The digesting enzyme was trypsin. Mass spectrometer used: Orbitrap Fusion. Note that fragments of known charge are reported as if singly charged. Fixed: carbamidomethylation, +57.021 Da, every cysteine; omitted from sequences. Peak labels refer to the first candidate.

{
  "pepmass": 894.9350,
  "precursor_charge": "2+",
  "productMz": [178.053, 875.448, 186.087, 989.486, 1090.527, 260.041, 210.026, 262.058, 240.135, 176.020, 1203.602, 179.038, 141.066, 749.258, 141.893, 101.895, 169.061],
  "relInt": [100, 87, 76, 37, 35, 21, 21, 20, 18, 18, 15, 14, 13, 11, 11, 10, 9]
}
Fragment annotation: 875.448 -> y8; 989.486 -> y9 +N; 1090.527 -> y10 +T; 1203.602 -> y11 +L; 186.087 -> b2 +AN; 169.061 -> b2-NH3
Potential peptides: {"ANVDDALTNPETSSVQK": "very likely, 90%"}
Mods: none | Formula: C73H121N21O31 | Mass error: +1.0 ppm | Matched intensity: 50% | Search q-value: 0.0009